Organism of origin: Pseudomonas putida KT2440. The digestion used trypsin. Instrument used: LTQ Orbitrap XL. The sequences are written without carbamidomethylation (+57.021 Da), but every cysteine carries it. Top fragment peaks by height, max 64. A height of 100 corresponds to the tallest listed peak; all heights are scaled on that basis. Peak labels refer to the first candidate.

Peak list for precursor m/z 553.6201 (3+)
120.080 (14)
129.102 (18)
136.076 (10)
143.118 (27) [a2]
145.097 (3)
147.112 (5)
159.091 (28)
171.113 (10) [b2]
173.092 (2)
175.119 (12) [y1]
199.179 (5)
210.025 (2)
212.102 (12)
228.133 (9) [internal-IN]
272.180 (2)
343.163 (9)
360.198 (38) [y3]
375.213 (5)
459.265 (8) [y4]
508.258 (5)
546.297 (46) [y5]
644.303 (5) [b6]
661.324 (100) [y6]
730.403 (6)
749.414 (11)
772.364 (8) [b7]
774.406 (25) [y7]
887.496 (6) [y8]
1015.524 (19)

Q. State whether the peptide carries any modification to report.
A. No, nothing to report.

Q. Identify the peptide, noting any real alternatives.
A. GLINDMQLIDSVGQR
P(correct): 0.99
Alternative assignments: none in contention

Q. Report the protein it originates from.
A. Outer-membrane lipoprotein carrier protein (lolA, Q88FS9), residues 161 to 175.

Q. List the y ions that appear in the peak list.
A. y1, y3, y4, y5, y6, y7 and y8.

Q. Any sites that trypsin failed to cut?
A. Zero.

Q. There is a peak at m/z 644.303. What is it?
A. m/z 644.303 corresponds to b6, i.e. the first 6 residues (GLINDM), charge 1+.